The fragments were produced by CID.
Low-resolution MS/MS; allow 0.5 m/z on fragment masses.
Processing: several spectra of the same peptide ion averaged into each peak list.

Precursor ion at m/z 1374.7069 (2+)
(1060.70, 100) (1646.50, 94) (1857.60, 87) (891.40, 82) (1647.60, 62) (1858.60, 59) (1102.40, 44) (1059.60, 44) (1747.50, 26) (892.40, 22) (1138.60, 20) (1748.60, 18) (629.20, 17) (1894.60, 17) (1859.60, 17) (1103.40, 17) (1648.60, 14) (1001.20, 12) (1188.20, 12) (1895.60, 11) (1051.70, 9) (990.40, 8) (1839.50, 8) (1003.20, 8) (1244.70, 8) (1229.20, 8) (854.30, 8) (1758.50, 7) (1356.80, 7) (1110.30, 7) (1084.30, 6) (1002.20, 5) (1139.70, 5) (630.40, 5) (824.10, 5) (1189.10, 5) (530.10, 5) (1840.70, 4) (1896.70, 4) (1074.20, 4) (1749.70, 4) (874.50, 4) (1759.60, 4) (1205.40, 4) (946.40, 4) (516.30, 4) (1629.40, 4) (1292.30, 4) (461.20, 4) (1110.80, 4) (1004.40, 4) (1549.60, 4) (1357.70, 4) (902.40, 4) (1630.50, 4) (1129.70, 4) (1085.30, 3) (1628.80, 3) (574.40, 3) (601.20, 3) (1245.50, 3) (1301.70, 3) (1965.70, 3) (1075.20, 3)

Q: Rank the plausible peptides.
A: FIIVGVPGAFTPPC(cam)SSQVPGYIANEK (confident)

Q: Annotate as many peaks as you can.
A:
| m/z | ion |
|---|---|
| 461.20 | y4 |
| 891.40 | y8 |
| 990.40 | y9 +V |
| 1205.40 | y11 +SQ |
| 1292.30 | y12 +S |
| 1549.60 | y14 +PC(cam) |
| 1646.50 | y15 +P |
| 1747.50 | y16 +T |
| 1894.60 | y17 +F |
| 1965.70 | y18 +A |
| 1060.70 | y20++ +PG |
| 1138.60 | y22++ +GV |
| 530.10 | b5 |
| 629.20 | b6 +V |
| 854.30 | b9 +PGA |
| 1001.20 | b10 +F |
| 1102.40 | b11 +T |
| 1758.50 | b17 |
| 1857.60 | b18 +V |
| 1629.40 | y15-NH3 |
| 1084.30 | b11-H2O |
| 1839.50 | b18-H2O |
| 601.20 | a6 |
| 1003.20 | y19-H2O++ or y19-NH3++ |
| 1051.70 | y20-H2O++ or y20-NH3++ |
| 1188.20 | y23++ or y11-NH3 |
| 892.40 | y8 M+1 |
| 1002.20 | b10 M+1 |
| 1085.30 | b11-H2O M+1 |
| 1103.40 | b11 M+1 |
| 1647.60 | y15 M+1 |
| 1748.60 | y16 M+1 |
| 1759.60 | b17 M+1 |
| 1858.60 | b18 M+1 |
| 1895.60 | y17 M+1 |

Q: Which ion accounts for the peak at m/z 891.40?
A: m/z 891.40 is identified as y8, representing the last 8 residues (PGYIANEK), charge 1+.

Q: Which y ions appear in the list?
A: y4, y8, y9, y11, y12, y14, y15, y16, y17, y18, y20 and y22.

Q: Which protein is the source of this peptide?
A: Peroxisomal membrane associated protein 20 (pmp20, O14313), residues 30 to 55.

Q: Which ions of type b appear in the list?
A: b5, b6, b9, b10, b11, b17 and b18.